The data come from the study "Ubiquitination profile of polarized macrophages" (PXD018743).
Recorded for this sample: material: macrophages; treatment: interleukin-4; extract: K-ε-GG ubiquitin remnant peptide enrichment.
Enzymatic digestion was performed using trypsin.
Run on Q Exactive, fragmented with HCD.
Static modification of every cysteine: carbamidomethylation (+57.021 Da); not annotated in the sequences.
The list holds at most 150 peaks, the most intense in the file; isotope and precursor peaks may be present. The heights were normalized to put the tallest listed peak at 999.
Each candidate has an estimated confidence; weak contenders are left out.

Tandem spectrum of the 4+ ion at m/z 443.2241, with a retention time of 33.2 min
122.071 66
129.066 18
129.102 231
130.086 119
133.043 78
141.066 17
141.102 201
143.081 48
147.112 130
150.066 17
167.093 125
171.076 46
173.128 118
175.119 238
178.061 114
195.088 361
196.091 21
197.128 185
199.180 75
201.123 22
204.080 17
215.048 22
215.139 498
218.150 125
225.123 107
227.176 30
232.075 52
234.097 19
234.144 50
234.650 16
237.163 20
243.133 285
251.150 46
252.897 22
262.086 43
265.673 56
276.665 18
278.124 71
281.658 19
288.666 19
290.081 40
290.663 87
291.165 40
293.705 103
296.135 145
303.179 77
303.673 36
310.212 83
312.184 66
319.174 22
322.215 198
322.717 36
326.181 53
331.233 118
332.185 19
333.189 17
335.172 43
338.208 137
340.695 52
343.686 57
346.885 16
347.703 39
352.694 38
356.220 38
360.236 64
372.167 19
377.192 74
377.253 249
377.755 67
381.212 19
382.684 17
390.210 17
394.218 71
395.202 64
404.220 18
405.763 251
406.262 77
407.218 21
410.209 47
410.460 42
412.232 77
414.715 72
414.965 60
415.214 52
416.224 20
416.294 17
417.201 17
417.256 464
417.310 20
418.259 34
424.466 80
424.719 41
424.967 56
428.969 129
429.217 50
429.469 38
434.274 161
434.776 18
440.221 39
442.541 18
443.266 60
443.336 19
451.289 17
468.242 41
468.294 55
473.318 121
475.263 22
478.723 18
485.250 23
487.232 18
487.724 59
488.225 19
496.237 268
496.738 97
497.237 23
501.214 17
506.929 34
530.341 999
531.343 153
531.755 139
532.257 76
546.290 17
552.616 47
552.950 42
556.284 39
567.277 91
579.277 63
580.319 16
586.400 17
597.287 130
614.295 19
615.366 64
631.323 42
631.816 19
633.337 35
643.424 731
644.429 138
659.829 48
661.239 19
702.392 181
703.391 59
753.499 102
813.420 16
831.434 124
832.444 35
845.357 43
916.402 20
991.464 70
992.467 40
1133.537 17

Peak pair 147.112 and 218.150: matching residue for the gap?
The gap equals 71.038 and corresponds to alanine (A), which has a residue mass of 71.037.

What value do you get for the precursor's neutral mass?
1768.867 Da, i.e. (m/z − 1.00728) × 4.

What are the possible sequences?
GHTVK[GG]AACESFHLAK
Conf.: 99%

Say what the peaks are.
129.102 = y1-18 | 130.086 = y1-17 | 133.043 = imm C(cam) | 147.112 = y1 | 167.093 = a2 | 195.088 = b2 | 196.091 = b2+i | 201.123 = y2-17 | 218.150 = y2 | 234.650 = y4^2 | 278.124 = b3-18 | 296.135 = b3 | 319.174 = b5^2 | 331.233 = y3 | 372.167 = internal SFH | 377.192 = b4-18 | 390.210 = b7^2 | 395.202 = b4 | 407.218 = y7-18^2 | 416.224 = y7^2 | 428.969 = y14^4 | 429.217 = y14^4+i | 429.469 = y14^4+2i | 468.294 = y4 | 485.250 = internal SFHL | 487.232 = y8-18^2 | 487.724 = y8-17^2 | 488.225 = y8-17^2+i | 496.237 = y8^2 | 496.738 = y8^2+i | 497.237 = y8^2+2i | 531.755 = y9^2 | 532.257 = y9^2+i | 567.277 = y10^2 | 580.319 = internal HTVK[GG] | 615.366 = y5 | 702.392 = y6 | 703.391 = y6+i | 813.420 = y7-18 | 831.434 = y7 | 832.444 = y7+i | 991.464 = y8 | 992.467 = y8+i | 1133.537 = y10